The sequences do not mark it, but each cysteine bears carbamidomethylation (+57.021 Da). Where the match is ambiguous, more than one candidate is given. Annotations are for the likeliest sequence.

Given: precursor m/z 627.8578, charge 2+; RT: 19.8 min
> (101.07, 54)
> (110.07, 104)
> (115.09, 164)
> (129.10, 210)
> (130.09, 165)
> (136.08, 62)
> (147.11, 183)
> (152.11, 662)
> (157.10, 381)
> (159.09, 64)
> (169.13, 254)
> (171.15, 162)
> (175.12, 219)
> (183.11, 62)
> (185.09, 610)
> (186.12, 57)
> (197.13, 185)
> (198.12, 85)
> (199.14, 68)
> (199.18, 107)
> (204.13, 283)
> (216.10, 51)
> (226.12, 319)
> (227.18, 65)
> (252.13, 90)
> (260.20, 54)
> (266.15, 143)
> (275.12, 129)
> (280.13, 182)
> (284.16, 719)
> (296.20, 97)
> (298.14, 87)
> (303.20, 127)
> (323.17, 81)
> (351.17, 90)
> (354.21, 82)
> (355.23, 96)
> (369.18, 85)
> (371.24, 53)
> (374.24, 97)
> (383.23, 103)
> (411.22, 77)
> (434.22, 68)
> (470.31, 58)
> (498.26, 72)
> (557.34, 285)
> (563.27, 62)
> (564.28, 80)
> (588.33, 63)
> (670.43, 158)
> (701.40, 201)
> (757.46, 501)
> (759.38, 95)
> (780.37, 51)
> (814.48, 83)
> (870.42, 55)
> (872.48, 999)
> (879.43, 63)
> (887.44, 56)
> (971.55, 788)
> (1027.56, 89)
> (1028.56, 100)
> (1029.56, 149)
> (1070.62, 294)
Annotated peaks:
y1 +R: 175.12
y2 +K(+68.03): 371.24
y3 +V: 470.31
y4 +S: 557.34
y5 +I: 670.43
y6 +S: 757.46
y7 +D: 872.48
y8 +V: 971.55
y9 +V: 1070.62
b2 +SP: 185.09
b3 +V: 284.16
b4 +V: 383.23
b5 +D: 498.26
y2-NH3: 354.21
b3-H2O: 266.15
a2: 157.10
a4: 355.23
internal PV-CO: 169.13
internal VV-CO: 171.15
internal PV: 197.13
internal VV: 199.14
internal VK(+68.03): 296.20
internal PVVD: 411.22
Potential peptides:
#1 SPVVDSISVK(+68.03)R (probable, 90%)
Modified residues: crotonylation on K10 | Theoretical neutral mass: 1253.6980 Da | Error: +2.5 ppm | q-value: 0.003 | Taxon: Escherichia coli | Precursor neutral mass: 1253.701 Da | Stretches of unproven order: S1-P2

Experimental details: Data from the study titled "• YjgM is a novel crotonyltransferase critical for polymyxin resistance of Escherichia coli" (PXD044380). Sample source (organism): Escherichia coli. Recorded for this sample: material: whole-cell protein; genotype: wild type; extract: crotonyl-lysine peptide enrichment. Digestion: trypsin. Measured on Q Exactive (HCD).